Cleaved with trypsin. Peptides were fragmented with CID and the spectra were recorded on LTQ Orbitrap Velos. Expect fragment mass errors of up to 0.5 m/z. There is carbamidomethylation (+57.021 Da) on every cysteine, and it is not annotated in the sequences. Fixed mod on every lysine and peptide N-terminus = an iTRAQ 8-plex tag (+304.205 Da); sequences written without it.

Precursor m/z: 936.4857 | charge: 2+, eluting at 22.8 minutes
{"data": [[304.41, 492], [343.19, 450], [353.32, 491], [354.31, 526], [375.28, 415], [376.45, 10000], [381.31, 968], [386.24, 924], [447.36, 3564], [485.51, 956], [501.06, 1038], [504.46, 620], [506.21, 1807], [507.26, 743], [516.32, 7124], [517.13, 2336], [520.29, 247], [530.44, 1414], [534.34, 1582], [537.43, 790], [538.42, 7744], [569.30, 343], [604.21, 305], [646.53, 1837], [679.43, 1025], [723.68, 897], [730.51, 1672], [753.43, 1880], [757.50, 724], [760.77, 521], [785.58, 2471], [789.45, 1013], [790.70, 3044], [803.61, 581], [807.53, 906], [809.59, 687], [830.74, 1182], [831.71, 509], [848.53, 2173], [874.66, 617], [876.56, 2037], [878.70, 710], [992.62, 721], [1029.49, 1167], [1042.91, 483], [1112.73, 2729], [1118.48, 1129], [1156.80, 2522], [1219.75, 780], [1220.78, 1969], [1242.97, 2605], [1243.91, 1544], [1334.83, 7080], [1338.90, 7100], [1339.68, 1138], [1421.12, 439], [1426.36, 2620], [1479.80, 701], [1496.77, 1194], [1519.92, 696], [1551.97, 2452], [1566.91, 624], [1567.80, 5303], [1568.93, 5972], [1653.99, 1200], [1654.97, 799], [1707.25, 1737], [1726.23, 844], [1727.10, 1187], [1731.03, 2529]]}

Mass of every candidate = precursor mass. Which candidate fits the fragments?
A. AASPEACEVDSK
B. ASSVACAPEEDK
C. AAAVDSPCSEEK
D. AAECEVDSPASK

A - AASPEACEVDSK.

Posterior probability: 0.95
Ion assignments: 376.45: b1 | 538.42: y2 | 516.32: b3-H2O | 1338.90: y9 | 1334.83: b10 | 447.36: b2 | 1112.73: y7 | 517.13: b3-H2O isotope | 534.34: b3 | 1496.77: y11 | 1219.75: b9 | 1479.80: y11-NH3 | 803.61: a6 | 760.77: b5